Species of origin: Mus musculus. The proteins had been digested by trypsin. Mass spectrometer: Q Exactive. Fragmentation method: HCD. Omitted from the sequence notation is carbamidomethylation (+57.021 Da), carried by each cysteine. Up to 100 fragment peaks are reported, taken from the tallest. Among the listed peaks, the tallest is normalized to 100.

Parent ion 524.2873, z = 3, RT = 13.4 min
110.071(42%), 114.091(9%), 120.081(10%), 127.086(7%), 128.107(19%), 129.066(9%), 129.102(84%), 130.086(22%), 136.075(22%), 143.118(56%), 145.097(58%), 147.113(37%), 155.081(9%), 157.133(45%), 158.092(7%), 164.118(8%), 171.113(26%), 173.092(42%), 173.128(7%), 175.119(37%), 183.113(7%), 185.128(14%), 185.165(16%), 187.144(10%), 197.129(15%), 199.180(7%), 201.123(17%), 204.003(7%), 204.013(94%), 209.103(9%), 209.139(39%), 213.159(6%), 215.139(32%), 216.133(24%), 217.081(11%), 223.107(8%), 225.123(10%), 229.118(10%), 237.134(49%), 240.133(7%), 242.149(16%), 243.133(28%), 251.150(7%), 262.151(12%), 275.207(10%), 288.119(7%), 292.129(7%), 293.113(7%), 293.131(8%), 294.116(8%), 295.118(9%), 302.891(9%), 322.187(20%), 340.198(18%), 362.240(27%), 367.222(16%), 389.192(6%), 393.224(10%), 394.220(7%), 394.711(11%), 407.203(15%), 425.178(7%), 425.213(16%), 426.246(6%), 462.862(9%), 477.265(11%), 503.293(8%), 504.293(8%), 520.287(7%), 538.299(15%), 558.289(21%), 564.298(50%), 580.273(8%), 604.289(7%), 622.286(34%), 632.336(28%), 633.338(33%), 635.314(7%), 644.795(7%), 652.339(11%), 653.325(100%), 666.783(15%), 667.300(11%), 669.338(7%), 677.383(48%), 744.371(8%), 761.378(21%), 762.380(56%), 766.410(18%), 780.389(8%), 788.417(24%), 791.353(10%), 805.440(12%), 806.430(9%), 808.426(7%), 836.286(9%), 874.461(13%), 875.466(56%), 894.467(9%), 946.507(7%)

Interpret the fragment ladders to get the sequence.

A neutral mass of 1569.840 Da follows from the precursor at m/z 524.2873 with charge 3+.

The y ions, taken from the C-terminus, build up from water plus a proton (19.018):
y1 147.113: +128.095 = K
y2 275.207: +128.094 = K
y3 362.240: +87.033 = S
y4 477.265: +115.025 = D
y5 564.298: +87.033 = S
y6 677.383: +113.085 = L/I
y7 805.440: +128.057 = Q
Subtracting the last y ion from MH+: 765.41 = a stretch of undetermined residues

The b series is read from the N-terminus and starts from a proton (1.007):
b2 237.134: +236.127 = a gap that could be H + V
b4 425.213: +188.079 = a gap that could be G + M, or S + T
b5 538.299: +113.086 = L/I
b6 653.325: +115.026 = a gap consistent with D
b7 766.410: +113.085 = L/I
b8 894.467: +128.057 = Q

Combined: [236.127 Da][188.079 Da]L[115.026 Da]LQLSDSKK. These steps give only the mass of each gap. Mass does not tell L from I, so L stands for either.

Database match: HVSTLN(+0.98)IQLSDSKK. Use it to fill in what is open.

236.127 Da is HV, whose residues add up to 236.127.
188.079 Da is ST, whose residues add up to 188.080.
115.026 Da is N(+0.98), whose residues add up to 115.027.
The whole peptide comes to 1569.836 Da, against 1569.840 measured.

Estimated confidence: high
Annotated peaks:
  110.07 imm. H
  129.10 y1-H2O+
  130.09 y1-NH3+
  147.11 y1+
  209.14 a2+
  237.13 b2+
  275.21 y2+
  362.24 y3+
  394.22 y7-H2O++
  394.71 y7-NH3++
  407.20 b4-H2O+
  425.21 b4+
  477.27 y4+
  520.29 b5-H2O+
  538.30 b5+
  564.30 y5+
  635.31 b6-H2O+
  653.33 b6+
  677.38 y6+
  766.41 b7+
  788.42 y7-NH3+
  805.44 y7+
  894.47 b8+